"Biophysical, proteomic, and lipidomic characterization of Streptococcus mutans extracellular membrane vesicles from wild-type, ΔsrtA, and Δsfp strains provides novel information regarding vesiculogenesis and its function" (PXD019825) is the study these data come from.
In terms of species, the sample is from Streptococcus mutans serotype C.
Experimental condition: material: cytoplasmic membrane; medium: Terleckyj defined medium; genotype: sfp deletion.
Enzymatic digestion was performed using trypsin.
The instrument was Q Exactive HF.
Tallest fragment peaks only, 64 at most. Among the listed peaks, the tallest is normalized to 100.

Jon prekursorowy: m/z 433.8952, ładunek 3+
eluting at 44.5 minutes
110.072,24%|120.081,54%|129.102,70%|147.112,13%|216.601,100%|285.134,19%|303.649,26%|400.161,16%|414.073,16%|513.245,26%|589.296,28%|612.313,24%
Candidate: HFDIVVAAEGNK, probability 0.99
Modifications: none; Elemental formula: C58H90N16O18; Mass error: +1.4 ppm; Backbone bonds with an ion: 6 of 11; Order taken from the database: H1-F2, A7-N11
What each peak is:
m/z 110.072: H immonium
m/z 120.081: F immonium
m/z 129.102: y1-H2O
m/z 147.112: y1
m/z 285.134: b2
m/z 400.161: b3
m/z 513.245: b4
m/z 589.296: y6
m/z 612.313: b5